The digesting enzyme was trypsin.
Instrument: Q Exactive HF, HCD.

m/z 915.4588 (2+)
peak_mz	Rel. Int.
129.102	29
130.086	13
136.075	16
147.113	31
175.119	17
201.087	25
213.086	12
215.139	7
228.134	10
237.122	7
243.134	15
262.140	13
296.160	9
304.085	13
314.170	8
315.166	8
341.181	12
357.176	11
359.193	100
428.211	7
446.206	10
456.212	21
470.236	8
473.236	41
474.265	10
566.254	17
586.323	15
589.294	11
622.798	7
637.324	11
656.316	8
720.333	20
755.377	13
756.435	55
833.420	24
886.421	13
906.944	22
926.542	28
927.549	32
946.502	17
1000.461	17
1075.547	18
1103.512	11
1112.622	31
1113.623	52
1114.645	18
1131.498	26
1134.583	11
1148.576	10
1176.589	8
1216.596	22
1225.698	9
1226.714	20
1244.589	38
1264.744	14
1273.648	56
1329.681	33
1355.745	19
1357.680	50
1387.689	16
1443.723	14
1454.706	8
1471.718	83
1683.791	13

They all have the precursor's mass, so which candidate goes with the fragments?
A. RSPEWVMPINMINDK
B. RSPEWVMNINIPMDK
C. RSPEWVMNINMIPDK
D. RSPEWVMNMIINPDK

The answer is D. Counting the matched b and y ions gives 9 for A, 9 for B, 11 for C and 17 for D.

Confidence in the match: high
Assigned peaks:
ion	m/z
y3	359.193
b12	1471.718
b11	1357.680
y4	473.236
b10	1244.589
a11	1329.681
y1	147.113
y1-H2O	129.102
b9	1131.498
a10	1216.596
precursor-NH3++	906.944
y4-NH3	456.212
b8	1000.461
b9++	566.254
y5	586.323
a12	1443.723
b6	755.377
b7	886.421
b14	1683.791
y2	262.140
y1-NH3	130.086
internal PD	213.086
y3-H2O	341.181
a9	1103.512
internal IN	228.134
b5	656.316
b12-NH3	1454.706
b4	470.236
b10++	622.798